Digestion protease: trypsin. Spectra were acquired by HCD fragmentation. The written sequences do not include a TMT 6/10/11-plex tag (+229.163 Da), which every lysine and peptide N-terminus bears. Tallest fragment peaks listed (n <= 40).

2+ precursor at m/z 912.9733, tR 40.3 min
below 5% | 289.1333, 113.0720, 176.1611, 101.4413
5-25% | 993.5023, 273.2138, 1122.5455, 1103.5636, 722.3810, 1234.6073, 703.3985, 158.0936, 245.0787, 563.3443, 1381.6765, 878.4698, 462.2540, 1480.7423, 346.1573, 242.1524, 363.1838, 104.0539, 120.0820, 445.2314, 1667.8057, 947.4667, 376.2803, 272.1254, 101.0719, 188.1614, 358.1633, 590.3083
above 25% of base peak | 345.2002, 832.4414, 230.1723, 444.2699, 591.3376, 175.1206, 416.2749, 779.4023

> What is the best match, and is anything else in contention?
{"DVFMGVDELQVGMR": "confident"}

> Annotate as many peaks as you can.
ion	m/z
Imm-Q	101.0719
Imm-M	104.0539
Imm-F	120.0820
y1-NH3	158.0936
y1	175.1206
intact tag	230.1723
internal LQ	242.1524
internal DE	245.0787
internal GVD	272.1254
y2-NH3	289.1333
b1	345.2002
y3-NH3	346.1573
internal DEL	358.1633
y3	363.1838
a2	416.2749
b2	444.2699
y4-NH3	445.2314
y4	462.2540
a3	563.3443
y5	590.3083
b3	591.3376
y6	703.3985
b4	722.3810
b5	779.4023
y7	832.4414
b6	878.4698
y8	947.4667
b7	993.5023
y10	1103.5636
b8	1122.5455
y11	1234.6073
y12	1381.6765
y13	1480.7423

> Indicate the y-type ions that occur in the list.
y1, y3, y4, y5, y6, y7, y8, y10, y11, y12 and y13.

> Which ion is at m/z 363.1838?
mz=363.1838; ion=y3; description=the last 3 residues (GMR), charge 1+